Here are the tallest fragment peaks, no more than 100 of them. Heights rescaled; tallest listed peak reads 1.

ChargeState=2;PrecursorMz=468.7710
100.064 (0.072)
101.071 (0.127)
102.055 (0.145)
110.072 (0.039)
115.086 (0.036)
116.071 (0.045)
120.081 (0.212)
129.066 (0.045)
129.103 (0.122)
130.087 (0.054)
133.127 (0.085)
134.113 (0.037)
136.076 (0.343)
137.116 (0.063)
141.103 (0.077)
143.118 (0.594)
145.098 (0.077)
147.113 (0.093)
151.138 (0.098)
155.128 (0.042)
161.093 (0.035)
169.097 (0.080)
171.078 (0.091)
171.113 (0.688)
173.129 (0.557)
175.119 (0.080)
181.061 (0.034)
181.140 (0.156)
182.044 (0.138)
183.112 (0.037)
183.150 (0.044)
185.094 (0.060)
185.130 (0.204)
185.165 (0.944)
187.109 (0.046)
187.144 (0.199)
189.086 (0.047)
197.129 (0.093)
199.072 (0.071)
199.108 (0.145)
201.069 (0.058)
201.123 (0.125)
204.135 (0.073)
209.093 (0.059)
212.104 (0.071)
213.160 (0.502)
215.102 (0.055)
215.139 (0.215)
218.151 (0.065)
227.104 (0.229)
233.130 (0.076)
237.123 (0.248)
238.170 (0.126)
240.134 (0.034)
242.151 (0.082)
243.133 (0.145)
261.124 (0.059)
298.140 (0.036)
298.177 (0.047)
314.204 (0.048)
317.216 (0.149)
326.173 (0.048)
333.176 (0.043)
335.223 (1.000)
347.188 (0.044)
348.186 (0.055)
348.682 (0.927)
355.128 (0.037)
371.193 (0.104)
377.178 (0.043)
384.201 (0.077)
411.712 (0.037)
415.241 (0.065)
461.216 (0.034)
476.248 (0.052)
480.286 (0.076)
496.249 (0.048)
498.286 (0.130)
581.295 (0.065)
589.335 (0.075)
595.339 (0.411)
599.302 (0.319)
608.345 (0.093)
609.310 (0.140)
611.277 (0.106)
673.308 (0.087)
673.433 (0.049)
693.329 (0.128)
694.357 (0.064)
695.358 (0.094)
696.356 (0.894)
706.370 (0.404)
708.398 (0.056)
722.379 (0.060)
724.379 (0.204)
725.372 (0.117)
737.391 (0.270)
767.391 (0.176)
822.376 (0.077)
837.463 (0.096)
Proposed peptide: VLEPYPSK(+4), probability 99%
Mods: a SILAC label on K8
Molecular formula: C44H65[2H]4N9O13
Monoisotopic mass: 935.5266 Da
Error: +0.9 ppm
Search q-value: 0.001
Protein match: Leucine--tRNA ligase, cytoplasmic (LARS1, Q9P2J5)
Taxon: Homo sapiens
Stretches of unproven order: none
Fragment matches: immonium E 102.055, y1-H2O 133.127, y1-NH3 134.113, immonium Y 136.076, y1 151.138, a2 185.165, b2 213.160, y2 238.170, y5^2 298.177, a3 314.204, y3-H2O 317.216, y3 335.223, y4 498.286, y5 595.339, y6-H2O 706.370, y6 724.379, y7 837.463

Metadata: Taxon: Homo sapiens. Recorded for this sample: strain: HAP1; material: cells; dose: 5 µM; time: 4 hours; extract: diGly (ubiquitin remnant) peptide enrichment. The digesting enzyme was trypsin. Spectra from Q Exactive Plus, fragmentation method HCD.